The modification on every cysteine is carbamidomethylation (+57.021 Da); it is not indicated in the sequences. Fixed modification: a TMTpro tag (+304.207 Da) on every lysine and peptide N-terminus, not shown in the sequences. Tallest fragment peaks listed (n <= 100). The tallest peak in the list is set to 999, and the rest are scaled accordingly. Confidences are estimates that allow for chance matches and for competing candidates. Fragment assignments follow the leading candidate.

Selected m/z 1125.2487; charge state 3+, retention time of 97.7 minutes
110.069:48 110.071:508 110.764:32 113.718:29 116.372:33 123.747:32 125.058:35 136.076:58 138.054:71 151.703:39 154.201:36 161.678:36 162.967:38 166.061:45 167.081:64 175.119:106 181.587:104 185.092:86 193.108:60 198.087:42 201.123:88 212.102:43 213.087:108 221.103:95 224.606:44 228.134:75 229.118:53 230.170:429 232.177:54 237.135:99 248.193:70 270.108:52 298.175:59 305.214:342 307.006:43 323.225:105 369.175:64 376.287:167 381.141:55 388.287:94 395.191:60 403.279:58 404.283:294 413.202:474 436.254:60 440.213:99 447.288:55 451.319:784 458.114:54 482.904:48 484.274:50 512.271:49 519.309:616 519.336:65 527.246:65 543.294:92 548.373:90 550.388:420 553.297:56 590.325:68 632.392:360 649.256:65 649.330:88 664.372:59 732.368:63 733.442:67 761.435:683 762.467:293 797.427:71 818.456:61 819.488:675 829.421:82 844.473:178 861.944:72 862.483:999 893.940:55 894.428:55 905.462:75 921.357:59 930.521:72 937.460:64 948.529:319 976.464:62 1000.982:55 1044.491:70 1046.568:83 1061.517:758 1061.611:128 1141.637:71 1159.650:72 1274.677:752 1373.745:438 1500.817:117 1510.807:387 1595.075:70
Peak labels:
- y1, 451.319
- y2, 550.388
- y4, 762.467
- y5, 819.488
- y6, 948.529
- y7, 1061.611
- y11, 1500.817
- b1, 404.283
- b2, 519.309
- b3, 632.392
- b4, 761.435
- b5, 862.483
- b7, 1046.568
- b8, 1159.650
- b9, 1274.677
- b10, 1373.745
- b11, 1510.807
- b12 2+, 829.421
- b13 2+, 893.940
- b14 2+, 937.460
- y6-H2O, 930.521
- b5-H2O, 844.473
- b8-H2O, 1141.637
- a1, 376.287
- a4, 733.442
- internal PS-H2O, 167.081
- internal PS, 185.092
- internal SL, 201.123
- internal PD, 213.087
- internal IN, 228.134
- internal DL, 229.118
- internal VH, 237.135
- internal GPD, 270.108
- internal PSL, 298.175
- internal GPDV, 369.175
- internal PSLD, 413.202
- internal PDIN, 440.213
- internal PSLDV, 512.271
- internal PDINI, 553.297
- internal PSLDVH, 649.330
- Imm-H, 110.071
- intact tag, 305.214
Possible peptides:
* VDLETPSLDVHM(ox)ESPDINIEGPDVK (prob. 99%)
Molecular formula: C134[13C]14H239N31[15N]4O51S
Monoisotopic mass: 3372.7256 Da
Precursor error: -0.4 ppm
Matched intensity: 71%
Source protein: AHNAK nucleoprotein (Ahnak, E9Q616)
Location: 4727-4751

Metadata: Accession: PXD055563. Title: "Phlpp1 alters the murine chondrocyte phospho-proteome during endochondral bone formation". Sample source (organism): Mus musculus. The sample: material: chondrocytes; extract: total protein (unenriched); fraction: 04. Protein cleavage by trypsin. Data acquired on Orbitrap Fusion Lumos.